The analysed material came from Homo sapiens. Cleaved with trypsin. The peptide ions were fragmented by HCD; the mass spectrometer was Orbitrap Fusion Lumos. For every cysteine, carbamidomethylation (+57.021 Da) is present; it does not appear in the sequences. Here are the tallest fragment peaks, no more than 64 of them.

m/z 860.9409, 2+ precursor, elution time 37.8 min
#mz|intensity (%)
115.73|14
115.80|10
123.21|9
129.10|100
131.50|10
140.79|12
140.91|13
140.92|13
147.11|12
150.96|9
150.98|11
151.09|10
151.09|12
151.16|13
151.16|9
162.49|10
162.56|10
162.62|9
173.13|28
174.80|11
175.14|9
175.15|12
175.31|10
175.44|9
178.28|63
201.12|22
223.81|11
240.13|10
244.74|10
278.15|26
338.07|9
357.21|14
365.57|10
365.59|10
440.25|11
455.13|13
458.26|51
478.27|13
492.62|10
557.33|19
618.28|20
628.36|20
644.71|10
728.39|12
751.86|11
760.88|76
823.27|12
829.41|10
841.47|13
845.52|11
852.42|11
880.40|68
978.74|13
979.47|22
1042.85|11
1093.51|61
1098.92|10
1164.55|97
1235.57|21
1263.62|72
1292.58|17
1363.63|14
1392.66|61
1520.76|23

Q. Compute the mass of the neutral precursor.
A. 1719.867 Da; that is (m/z − 1.00728) times 2.

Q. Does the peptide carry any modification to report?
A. Negative.

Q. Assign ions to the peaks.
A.
- y1 +K, 147.11
- y2 +M, 278.15
- y4 +SL, 478.27
- y7 +CNQ, 880.40
- y8 +V, 979.47
- y9 +N, 1093.51
- y10 +A, 1164.55
- y11 +V, 1263.62
- y12 +E, 1392.66
- y13 +K, 1520.76
- y13++, 760.88
- b2 +SI, 201.12
- b4 +KE, 458.26
- b5 +V, 557.33
- b6 +A, 628.36
- b8 +NV, 841.47
- y1-H2O, 129.10
- b4-H2O, 440.25
- a2, 173.13
- precursor-NH3++, 852.42
- internal-KEV, 357.21

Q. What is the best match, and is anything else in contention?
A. SIKEVANVCNQSLMK, very high, 99%

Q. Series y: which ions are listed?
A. y1, y2, y4, y7, y8, y9, y10, y11, y12 and y13.